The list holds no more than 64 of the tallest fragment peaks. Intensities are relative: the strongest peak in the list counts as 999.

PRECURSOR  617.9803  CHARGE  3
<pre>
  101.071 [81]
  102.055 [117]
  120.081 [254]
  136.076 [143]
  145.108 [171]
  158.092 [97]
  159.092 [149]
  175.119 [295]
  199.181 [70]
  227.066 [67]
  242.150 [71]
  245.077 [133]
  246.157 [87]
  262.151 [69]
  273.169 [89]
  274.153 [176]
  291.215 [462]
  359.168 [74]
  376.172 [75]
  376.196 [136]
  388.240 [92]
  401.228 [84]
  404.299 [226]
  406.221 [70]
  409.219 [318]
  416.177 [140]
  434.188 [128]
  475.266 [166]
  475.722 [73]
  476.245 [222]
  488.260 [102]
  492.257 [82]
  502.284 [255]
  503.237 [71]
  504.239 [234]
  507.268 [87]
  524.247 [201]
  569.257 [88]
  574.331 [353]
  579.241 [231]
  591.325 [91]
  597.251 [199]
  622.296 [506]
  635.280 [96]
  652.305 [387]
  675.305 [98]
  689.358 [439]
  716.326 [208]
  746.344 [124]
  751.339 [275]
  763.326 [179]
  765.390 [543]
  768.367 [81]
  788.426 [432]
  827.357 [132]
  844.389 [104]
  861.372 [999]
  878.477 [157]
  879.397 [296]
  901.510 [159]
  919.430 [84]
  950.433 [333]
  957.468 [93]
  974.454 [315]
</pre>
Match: [iTRAQ4plex]-QQSEEDLLLQDFSR (confidence 0.99)
PTMs: an iTRAQ 4-plex tag on the N-terminus; Molecular formula: C76[13C]3H126N21[15N]O29; Matched intensity: 36%; Backbone bonds with an ion: 12 of 13; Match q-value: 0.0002; Organism: Mus musculus; Precursor neutral mass: 1850.919 Da; Residues the ladder does not order: none
Fragment matches: [(101.071, "Imm-Q"), (102.055, "Imm-E"), (120.081, "Imm-F"), (145.108, "cleaved tag"), (158.092, "y1-NH3"), (175.119, "y1"), (262.151, "y2"), (273.169, "b1"), (401.228, "b2"), (409.219, "y3"), (488.260, "b3"), (524.247, "y4"), (635.280, "y5-NH3"), (652.305, "y5"), (746.344, "b5"), (765.390, "y6"), (861.372, "b6"), (878.477, "y7"), (974.454, "b7")]
Further peaks fit a co-eluting peptide: [iTRAQ4plex]-GFGTDEQAIVDVVSNR [z=3] - y3 376.196, b3 406.221, y4 475.266, b4 507.268, y5 574.331, b5 622.296, y6 689.358, b6 751.339, y7 788.426, b7 879.397, y8 901.510, b8 950.433

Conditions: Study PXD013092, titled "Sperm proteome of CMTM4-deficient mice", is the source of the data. Species of origin: Mus musculus. The sample: material: sperm; itraq mix: Cmtm4 knockout and wild type. For digestion, trypsin was used. The mass spectrometer was Q Exactive.